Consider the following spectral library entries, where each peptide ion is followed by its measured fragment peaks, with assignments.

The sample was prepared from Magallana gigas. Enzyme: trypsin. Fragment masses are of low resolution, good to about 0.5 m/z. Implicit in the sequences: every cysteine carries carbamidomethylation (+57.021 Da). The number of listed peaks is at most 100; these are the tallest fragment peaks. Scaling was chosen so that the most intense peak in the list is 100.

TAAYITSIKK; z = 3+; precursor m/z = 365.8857
#1 689.49 1
#2 632.28 6
#3 576.30 1
#4 561.21 40
#5 535.30 2
#6 518.22 3
#7 517.25 2
#8 498.77 2
#9 497.94 16 (y9^2+)
#10 490.24 3
#11 475.44 1
#12 474.75 2
#13 467.47 1
#14 463.30 8
#15 462.41 100 (y8^2+)
#16 453.53 2
#17 426.88 9 (y7^2+)
#18 419.36 1
#19 361.24 2
#20 359.97 12 (precursor-H2O^3+)
#21 357.93 1
#22 357.25 3
#23 356.48 11
#24 354.13 5
#25 348.31 3
#26 345.45 1
#27 344.75 2
#28 343.39 1
#29 338.25 1
#30 330.92 1
#31 321.77 1
#32 288.85 1
#33 246.40 1
#34 244.12 1
#35 242.23 2
#36 213.17 2
#37 197.13 1
#38 185.11 3
#39 173.07 9 (b2)
#40 171.06 9
#41 147.06 2 (y1)
#42 145.09 7 (a2)
#43 143.16 5
#44 129.06 1
Match confidence: 99%

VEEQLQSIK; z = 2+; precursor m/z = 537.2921
#1 974.53 8 (y8)
#2 928.50 5 (b8 isotope)
#3 927.49 8 (b8)
#4 925.35 3
#5 909.53 3 (b8-H2O)
#6 900.52 3
#7 860.44 6
#8 846.52 29 (y7 isotope)
#9 845.54 100 (y7)
#10 843.43 5
#11 828.50 6 (y7-NH3)
#12 815.50 3
#13 814.46 3 (b7)
#14 805.45 4
#15 804.58 4
#16 800.54 4
#17 728.44 6 (b6 isotope)
#18 727.39 22 (b6)
#19 717.51 6 (y6 isotope)
#20 716.47 19 (y6)
#21 710.40 4 (b6-NH3)
#22 709.47 3 (b6-H2O)
#23 698.42 5
#24 697.51 17
#25 696.36 24
#26 695.34 22
#27 692.37 3
#28 691.20 6
#29 686.52 4
#30 682.64 3
#31 668.25 3
#32 645.36 5
#33 617.80 4
#34 606.55 3
#35 599.37 20 (b5)
#36 598.28 12
#37 597.28 19
#38 596.27 27
#39 589.44 6 (y5 isotope)
#40 588.42 18 (y5)
#41 582.47 4
#42 530.64 4
#43 529.38 12
#44 528.51 71 (precursor-H2O^2+)
#45 527.66 43
#46 526.36 3
#47 525.36 4
#48 524.60 8
#49 523.48 3
#50 521.33 5
#51 520.23 12
#52 519.48 26
#53 518.66 10
#54 516.22 3
#55 515.04 5
#56 514.00 4
#57 511.30 3
#58 510.24 5
#59 509.32 5
#60 506.87 4
#61 505.97 3
#62 504.05 7
#63 501.45 5
#64 500.42 4
#65 499.39 3
#66 498.13 4
#67 491.54 3
#68 488.35 4
#69 487.62 10
#70 486.27 11 (b4)
#71 479.38 4
#72 478.58 6
#73 477.27 9
#74 476.28 18
#75 475.36 26 (y4)
#76 470.29 4
#77 459.30 5
#78 458.40 10
#79 451.45 4
#80 450.64 7
#81 448.30 4
#82 436.34 4
#83 430.89 25
#84 423.37 11 (y7^2+)
#85 421.98 5
#86 414.50 6
#87 403.31 4
#88 378.26 7
#89 377.27 14
#90 369.34 4
#91 359.37 3
#92 358.28 6 (b3)
#93 350.28 4
#94 349.25 8
#95 348.33 5
#96 347.36 34 (y3)
#97 307.25 3
#98 230.14 7
#99 229.17 31 (b2)
#100 201.13 16 (a2)
Match confidence: 90%

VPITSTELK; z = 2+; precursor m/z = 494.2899
#1 889.52 2 (y8 isotope)
#2 888.52 6 (y8)
#3 792.50 5 (y7 isotope)
#4 791.47 19 (y7)
#5 788.43 2
#6 774.41 3
#7 737.40 2
#8 736.42 4
#9 729.47 2 (b7 isotope)
#10 728.40 8 (b7)
#11 720.58 2
#12 710.42 4
#13 709.38 7
#14 689.40 3
#15 684.48 2
#16 679.38 5 (y6 isotope)
#17 678.41 17 (y6)
#18 672.37 3
#19 663.36 2
#20 662.38 2
#21 648.10 5
#22 639.53 2
#23 638.32 2
#24 630.42 2
#25 629.34 2
#26 621.01 9
#27 618.49 3
#28 591.42 3
#29 588.58 30
#30 578.37 4
#31 577.61 18 (y5)
#32 572.00 6
#33 567.30 3
#34 566.42 10
#35 558.01 3
#36 547.00 3
#37 534.32 2
#38 532.19 9
#39 530.95 8
#40 526.34 2
#41 521.92 3
#42 513.11 3
#43 487.94 2
#44 486.19 2
#45 485.51 35 (precursor-H2O^2+)
#46 484.67 24
#47 483.36 2
#48 482.51 5
#49 481.27 5
#50 480.31 3 (b5-H2O)
#51 479.11 2
#52 477.27 17
#53 476.28 45
#54 474.47 2
#55 473.10 2
#56 466.06 10
#57 461.47 3
#58 459.24 3
#59 458.45 2
#60 457.46 4
#61 449.34 11
#62 448.33 7
#63 446.18 4
#64 444.94 100 (y8^2+)
#65 436.71 2
#66 435.85 4
#67 433.74 19
#68 431.41 2
#69 430.50 3
#70 429.32 9
#71 422.41 3
#72 421.64 4
#73 415.36 2
#74 400.98 3
#75 396.42 2
#76 394.67 3
#77 380.46 2
#78 366.42 2
#79 364.26 5
#80 363.25 18
#81 357.49 2
#82 347.18 3
#83 345.26 8
#84 310.34 3 (b3)
#85 279.26 2
#86 260.26 6 (y2)
#87 251.18 4
#88 249.20 3
#89 246.20 39
#90 229.17 9
#91 228.17 4
#92 215.17 2
#93 212.10 5
#94 211.16 4
#95 203.12 2
#96 200.16 3
#97 197.14 5 (b2)
#98 187.13 3
#99 183.19 3
#100 169.15 2 (a2)
Match confidence: 95%

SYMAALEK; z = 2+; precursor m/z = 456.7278
#1 783.47 1
#2 766.45 2
#3 727.47 11
#4 683.41 2
#5 668.32 1
#6 667.37 2
#7 663.36 9 (y6 isotope)
#8 662.36 100 (y6)
#9 649.29 1
#10 644.48 1
#11 637.35 1
#12 606.27 3
#13 591.40 1
#14 584.12 4
#15 583.11 4
#16 577.04 1
#17 575.99 7
#18 574.43 7
#19 570.45 2
#20 569.45 2
#21 568.38 1
#22 563.30 1
#23 561.01 1
#24 553.28 1
#25 552.46 3
#26 545.40 1
#27 541.25 1
#28 537.35 1
#29 535.97 11
#30 532.26 2 (y5 isotope)
#31 531.28 21 (y5)
#32 527.86 2
#33 524.14 2 (b5)
#34 520.27 1
#35 519.43 2
#36 516.51 1
#37 510.95 2
#38 509.61 1
#39 500.50 1
#40 498.50 1
#41 497.34 4
#42 494.78 6
#43 489.20 1
#44 473.16 1
#45 450.35 4
#46 449.17 1
#47 447.93 18 (precursor-H2O^2+)
#48 447.29 8
#49 446.68 8
#50 445.57 5
#51 444.63 4
#52 443.60 2
#53 442.46 1
#54 441.26 1
#55 440.19 2
#56 439.21 2
#57 438.37 5
#58 436.99 1
#59 435.96 6
#60 435.10 2 (b4-H2O)
#61 434.02 2
#62 430.57 2
#63 428.34 2
#64 427.38 2
#65 426.68 2
#66 425.07 2
#67 423.85 3
#68 421.37 2
#69 420.64 2
#70 413.34 2
#71 411.15 1
#72 408.82 2
#73 402.70 2
#74 399.71 1
#75 392.49 1
#76 390.23 1 (y3 isotope)
#77 389.33 6 (y3)
#78 385.38 1
#79 383.23 2 (b3 isotope)
#80 382.12 7 (b3)
#81 379.77 1
#82 364.33 7
#83 362.37 1
#84 351.71 2
#85 337.24 3
#86 331.87 2
#87 324.10 1
#88 292.85 2
#89 276.28 2 (y2)
#90 275.27 1
#91 258.28 1
#92 251.15 25 (b2)
#93 249.39 2
#94 223.14 37 (a2)
#95 201.11 1
#96 186.17 2
#97 178.08 2
#98 173.15 1
#99 158.10 1
#100 136.15 1
Match confidence: 99%

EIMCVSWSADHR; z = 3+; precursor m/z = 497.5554
#1 733.54 2
#2 716.51 1
#3 702.38 1
#4 694.47 1
#5 692.82 1
#6 680.55 5
#7 679.83 5
#8 679.23 21
#9 644.88 2
#10 625.88 3
#11 624.98 64 (y10^2+)
#12 616.25 3
#13 615.34 6
#14 606.49 11
#15 605.60 32
#16 603.85 2
#17 587.63 2
#18 586.73 2
#19 585.39 2
#20 583.40 2
#21 570.12 4
#22 565.01 1
#23 564.24 1
#24 560.32 7
#25 559.42 100 (y9^2+)
#26 525.29 3
#27 524.29 9
#28 517.22 2 (b4-H2O isotope)
#29 516.18 9 (b4-H2O)
#30 503.77 1
#31 491.71 1
#32 491.10 3
#33 489.44 2
#34 488.39 5
#35 487.62 1
#36 485.77 3
#37 482.15 2
#38 481.13 7
#39 480.29 18
#40 479.37 85 (y8^2+)
#41 475.33 3
#42 469.92 2
#43 463.35 5
#44 462.35 2
#45 459.11 2
#46 455.78 1
#47 454.55 2
#48 453.55 2
#49 450.99 2
#50 445.03 4
#51 438.41 1
#52 437.28 10
#53 432.21 2
#54 430.81 1
#55 429.88 63 (y7^2+)
#56 426.28 1
#57 425.24 2
#58 420.38 1
#59 417.74 5
#60 417.04 96 (y10^3+)
#61 411.55 2
#62 410.41 1
#63 405.77 1
#64 400.41 3
#65 393.53 1
#66 387.29 1
#67 386.39 5
#68 383.30 1
#69 381.11 1
#70 374.11 2
#71 373.25 5
#72 367.70 1
#73 366.31 2
#74 357.32 3 (b3-H2O isotope)
#75 356.20 18 (b3-H2O)
#76 350.56 1
#77 342.29 3
#78 341.26 16
#79 340.36 4
#80 328.22 1
#81 323.30 3
#82 303.34 1
#83 295.32 1
#84 293.30 2
#85 280.28 3
#86 279.19 2
#87 268.24 2
#88 252.26 2
#89 251.19 6
#90 244.18 2
#91 225.24 4
#92 197.13 5
#93 175.17 2 (y1)
Match confidence: 99%